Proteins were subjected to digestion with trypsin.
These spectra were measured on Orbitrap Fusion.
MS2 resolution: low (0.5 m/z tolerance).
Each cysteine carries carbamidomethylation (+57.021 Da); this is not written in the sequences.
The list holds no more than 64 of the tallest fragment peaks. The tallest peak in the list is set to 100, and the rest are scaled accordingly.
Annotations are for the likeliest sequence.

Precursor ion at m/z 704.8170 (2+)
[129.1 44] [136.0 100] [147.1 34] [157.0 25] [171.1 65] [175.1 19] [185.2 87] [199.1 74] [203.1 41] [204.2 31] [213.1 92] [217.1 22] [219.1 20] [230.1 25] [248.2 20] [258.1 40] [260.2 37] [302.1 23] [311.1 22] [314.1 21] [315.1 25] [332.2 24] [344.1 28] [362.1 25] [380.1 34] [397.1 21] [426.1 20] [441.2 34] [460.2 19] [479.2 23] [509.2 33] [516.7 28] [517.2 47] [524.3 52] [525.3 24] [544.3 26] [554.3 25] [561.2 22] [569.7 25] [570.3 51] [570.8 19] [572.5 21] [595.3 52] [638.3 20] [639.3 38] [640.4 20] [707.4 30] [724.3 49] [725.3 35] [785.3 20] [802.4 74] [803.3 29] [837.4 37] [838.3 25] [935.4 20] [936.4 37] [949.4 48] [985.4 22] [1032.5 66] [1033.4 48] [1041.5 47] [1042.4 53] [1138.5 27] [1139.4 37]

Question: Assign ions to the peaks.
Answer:
y1-H2O: 129.1
Y immonium: 136.0
y1: 147.1
a2: 175.1
b2: 203.1
y2: 260.2
b3-NH3: 314.1
b4: 460.2
y4: 524.3
y4 M+1: 525.3
y5: 639.3
y5 M+1: 640.4
y6-NH3: 785.3
y6: 802.4
y6 M+1: 803.3
y7: 949.4

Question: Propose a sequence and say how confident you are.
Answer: SDQEFYDTYLK
Match confidence: 0.95